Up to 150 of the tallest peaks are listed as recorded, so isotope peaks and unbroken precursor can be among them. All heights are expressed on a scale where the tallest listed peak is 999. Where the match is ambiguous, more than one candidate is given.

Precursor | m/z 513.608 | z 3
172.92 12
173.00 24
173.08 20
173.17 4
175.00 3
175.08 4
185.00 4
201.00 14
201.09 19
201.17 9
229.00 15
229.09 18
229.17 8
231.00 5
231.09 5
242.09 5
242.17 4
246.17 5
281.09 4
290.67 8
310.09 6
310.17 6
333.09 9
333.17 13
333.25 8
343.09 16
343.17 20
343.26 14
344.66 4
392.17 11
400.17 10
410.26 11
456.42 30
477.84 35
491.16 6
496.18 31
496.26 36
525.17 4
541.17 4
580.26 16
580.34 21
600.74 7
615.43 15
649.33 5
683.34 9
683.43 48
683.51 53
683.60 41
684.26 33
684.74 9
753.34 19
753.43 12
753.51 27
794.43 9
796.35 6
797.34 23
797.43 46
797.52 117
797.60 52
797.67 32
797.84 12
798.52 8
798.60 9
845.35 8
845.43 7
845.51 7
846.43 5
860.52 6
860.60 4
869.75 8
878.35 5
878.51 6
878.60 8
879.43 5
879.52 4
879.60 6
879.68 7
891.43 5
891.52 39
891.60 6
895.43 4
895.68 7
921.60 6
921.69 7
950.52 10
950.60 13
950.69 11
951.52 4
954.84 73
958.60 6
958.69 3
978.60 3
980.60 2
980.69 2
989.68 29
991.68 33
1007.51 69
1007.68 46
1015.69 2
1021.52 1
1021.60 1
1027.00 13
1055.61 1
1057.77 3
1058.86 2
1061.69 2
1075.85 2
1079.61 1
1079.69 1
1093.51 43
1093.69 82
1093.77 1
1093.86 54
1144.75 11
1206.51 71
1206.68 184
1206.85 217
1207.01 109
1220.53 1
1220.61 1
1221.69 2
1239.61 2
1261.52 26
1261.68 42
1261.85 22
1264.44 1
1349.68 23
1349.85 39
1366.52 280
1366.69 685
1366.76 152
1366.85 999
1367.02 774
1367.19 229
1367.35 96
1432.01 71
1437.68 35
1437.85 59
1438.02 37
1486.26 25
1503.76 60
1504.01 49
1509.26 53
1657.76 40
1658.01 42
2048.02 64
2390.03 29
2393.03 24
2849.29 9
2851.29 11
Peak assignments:
y6	753.51
y9	1093.69
y10	1206.85
y11	1366.85
y11 3+	456.42
y12	1437.85
b2	173.00
y11-NH3	1349.85
Call: TAC(cam)INLIHNLNQK
Est. probability: 0.85
Modified residues: carbamidomethylation on C3; Chemical formula: C65H111N21O20S; Monoisotopic mass: 1537.8035 Da; Cleavages seen: 5 of 12; Source protein: tRNA N6-adenosine threonylcarbamoyltransferase (tsaD, A0AAE2EIN6); Residues: 213-225; Measured neutral mass: 1537.802 Da

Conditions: The study's record names Mycoplasmoides genitalium G37 and Mycoplasma mycoides subsp. capri str. GM12. Sample conditions: strain: JCVI-Syn3A; material: membrane-enriched cell fraction; genotype: synthetic minimal genome; medium: SP4 medium with 3 mg/mL maltose; time: stationary phase; extract: trypsin/Lys-C digest, C18 cleanup. Protease for the digest: trypsin. Source instrument: LTQ Orbitrap Velos Pro. Low-resolution MS/MS; allow 0.5 m/z on fragment masses.